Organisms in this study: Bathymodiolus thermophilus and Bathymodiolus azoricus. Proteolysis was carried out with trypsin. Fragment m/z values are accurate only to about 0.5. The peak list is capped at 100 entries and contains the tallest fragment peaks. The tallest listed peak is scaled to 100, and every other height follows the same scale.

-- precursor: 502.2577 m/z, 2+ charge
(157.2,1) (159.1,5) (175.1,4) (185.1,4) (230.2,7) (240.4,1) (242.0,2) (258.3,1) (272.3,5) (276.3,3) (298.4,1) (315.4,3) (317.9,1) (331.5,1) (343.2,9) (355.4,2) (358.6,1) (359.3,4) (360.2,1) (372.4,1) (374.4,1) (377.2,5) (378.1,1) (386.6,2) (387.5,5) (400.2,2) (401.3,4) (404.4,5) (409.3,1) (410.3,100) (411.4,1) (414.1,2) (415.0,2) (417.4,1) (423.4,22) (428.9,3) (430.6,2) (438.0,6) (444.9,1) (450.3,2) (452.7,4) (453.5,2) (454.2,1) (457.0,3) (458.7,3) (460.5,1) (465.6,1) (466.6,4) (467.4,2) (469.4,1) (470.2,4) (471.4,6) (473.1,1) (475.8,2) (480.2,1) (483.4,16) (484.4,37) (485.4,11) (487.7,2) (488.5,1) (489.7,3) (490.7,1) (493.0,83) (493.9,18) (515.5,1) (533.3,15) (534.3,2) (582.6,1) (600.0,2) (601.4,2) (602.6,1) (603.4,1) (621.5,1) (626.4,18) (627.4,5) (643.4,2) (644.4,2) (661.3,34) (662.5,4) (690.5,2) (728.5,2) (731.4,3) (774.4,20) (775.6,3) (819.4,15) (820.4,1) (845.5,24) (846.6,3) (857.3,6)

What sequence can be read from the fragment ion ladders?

The precursor at m/z 502.2577 with charge 2+ has a neutral mass of 1002.501 Da.

y ladder (C-terminus first), start = water + proton (19.018):
y2 276.3: +257.3 = a gap that fits A + W, or E + K/Q, or R + T (order open)
y3 404.4: +128.1 = K/Q
y4 533.3: +128.9 = E
y5 661.3: +128.0 = K/Q
y6 774.4: +113.1 = L/I
y7 845.5: +71.1 = A
Interval from the last y ion to the full peptide (MH+): 158.0 = a gap that fits A + S, or G + T (order open)

Starting from a proton (1.007), the b series reads from the N-terminus:
b2 159.1: +158.1 = a gap that fits A + S, or G + T (order open)
b3 230.2: +71.1 = A
b4 343.2: +113.0 = L/I
b5 471.4: +128.2 = K/Q
b ion 857.3: +385.9 = an unresolved gap
Last b ion to whole peptide (MH+, less water): 128.2 = K/Q

Across the two ladders, b 857.3 to the complement of y 276.3: 129.1 = E

That gives <158.1>AL(K/Q)E(K/Q)E(K/Q); these steps do not settle the rest. Mass does not tell L from I, so L stands for either.

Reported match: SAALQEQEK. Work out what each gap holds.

SA weighs 158.069, for the gap of 158.1.
Calculated mass 1002.498 Da; observed 1002.501 Da.

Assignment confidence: firm
Assigned peaks:
ion	m/z
y2	276.3
y3	404.4
y4	533.3
y5	661.3
y6	774.4
y7	845.5
y7^2+	423.4
b2	159.1
b3	230.2
b4	343.2
b5	471.4
b8	857.3
prec-18^2+	493.0
y4 M+1	534.3
y5 M+1	662.5
y7 M+1	846.6